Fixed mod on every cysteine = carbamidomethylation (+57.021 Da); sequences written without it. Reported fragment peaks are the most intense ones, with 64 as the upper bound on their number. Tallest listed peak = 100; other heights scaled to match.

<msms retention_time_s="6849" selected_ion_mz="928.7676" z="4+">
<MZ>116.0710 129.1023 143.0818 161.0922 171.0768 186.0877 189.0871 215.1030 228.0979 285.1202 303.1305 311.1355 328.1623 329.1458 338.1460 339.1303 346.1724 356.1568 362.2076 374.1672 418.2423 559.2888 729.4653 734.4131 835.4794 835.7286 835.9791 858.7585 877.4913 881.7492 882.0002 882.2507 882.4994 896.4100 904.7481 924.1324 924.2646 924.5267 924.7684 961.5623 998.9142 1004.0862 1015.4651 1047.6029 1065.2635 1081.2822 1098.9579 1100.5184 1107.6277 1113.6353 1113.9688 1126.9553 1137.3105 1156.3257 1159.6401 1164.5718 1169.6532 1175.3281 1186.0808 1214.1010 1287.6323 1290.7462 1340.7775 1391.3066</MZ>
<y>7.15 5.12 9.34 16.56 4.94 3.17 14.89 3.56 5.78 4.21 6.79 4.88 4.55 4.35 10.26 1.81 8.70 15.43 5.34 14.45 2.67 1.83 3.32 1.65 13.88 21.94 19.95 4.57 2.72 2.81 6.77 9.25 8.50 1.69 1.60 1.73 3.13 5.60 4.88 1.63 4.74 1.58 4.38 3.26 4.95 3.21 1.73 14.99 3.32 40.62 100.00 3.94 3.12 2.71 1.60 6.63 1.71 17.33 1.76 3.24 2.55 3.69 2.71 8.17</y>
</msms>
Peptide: STGGAPTFNVTVTKTDKTLVLLMGKEGVHGGLINKK
Probability correct: 90%
Modified residues: none; Molecular formula: C164H279N45O50S; Error: +0.5 ppm; Backbone bonds with an ion: 10 of 35; From protein: Profilin-1 (PFN1, P07737); Taxon: Homo sapiens; Measured neutral mass: 3711.041 Da
Fragment ions:
y31+++ M+1 1113.97
y31+++ 1113.64
y34+++ 1175.33
a2 161.09
b5-H2O 356.16
b2 189.09
b5 374.17
y34++++ M+2 882.25
a5 346.17
y34++++ M+3 882.50
b4 303.13
y34++++ M+1 882.00
b3-H2O 228.10
y1-H2O 129.10
b2-H2O 171.08
b4-H2O 285.12
y24++ 1290.75
y7 729.47
y29+++ 1047.60
y30+++ 1081.28
internal GGA 186.09
prec-H2O++++ 924.26
y32+++ 1137.31
y34++++ 881.75
y33+++ 1156.33
internal PTFNV 559.29
y14++ 734.41
y19++ 1004.09

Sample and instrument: Species of origin: Homo sapiens. The sample: strain: K562; material: cytoplasmic fraction; extract: total protein; method: nanoLC-MS/MS Q Exactive Plus, data-dependent; fraction: unfractionated. Digest: trypsin. MS/MS fragmentation: HCD.